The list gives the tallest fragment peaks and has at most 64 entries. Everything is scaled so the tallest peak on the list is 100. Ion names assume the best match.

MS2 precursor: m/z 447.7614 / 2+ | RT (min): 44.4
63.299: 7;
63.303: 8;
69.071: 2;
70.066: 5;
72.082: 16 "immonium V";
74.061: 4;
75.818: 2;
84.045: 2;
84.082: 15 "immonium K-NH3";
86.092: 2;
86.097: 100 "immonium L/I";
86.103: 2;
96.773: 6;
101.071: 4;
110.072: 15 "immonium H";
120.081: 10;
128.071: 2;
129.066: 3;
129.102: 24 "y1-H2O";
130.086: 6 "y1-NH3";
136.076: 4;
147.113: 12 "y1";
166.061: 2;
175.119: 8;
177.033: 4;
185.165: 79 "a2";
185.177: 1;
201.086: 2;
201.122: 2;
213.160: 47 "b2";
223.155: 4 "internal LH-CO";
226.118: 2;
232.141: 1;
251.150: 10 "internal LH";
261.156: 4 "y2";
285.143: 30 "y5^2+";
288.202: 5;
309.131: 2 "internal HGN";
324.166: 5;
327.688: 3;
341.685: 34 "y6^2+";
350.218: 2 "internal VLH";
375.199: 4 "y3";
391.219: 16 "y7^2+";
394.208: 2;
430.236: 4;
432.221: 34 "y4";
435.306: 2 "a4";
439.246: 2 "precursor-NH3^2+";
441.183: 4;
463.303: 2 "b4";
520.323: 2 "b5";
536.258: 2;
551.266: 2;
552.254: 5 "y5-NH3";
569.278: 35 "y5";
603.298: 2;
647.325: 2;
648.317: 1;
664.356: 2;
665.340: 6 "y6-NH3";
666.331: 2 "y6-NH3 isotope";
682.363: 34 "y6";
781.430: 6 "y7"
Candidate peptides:
1. IVLHGNNK, 99%
Modified residues: none; Mass error: -0.1 ppm; Explained intensity: 82%; Bonds covered: 7 of 7; Order not fixed by the main ion series: none

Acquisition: The protease here was trypsin. Peptides were fragmented with HCD and the spectra were recorded on Q Exactive.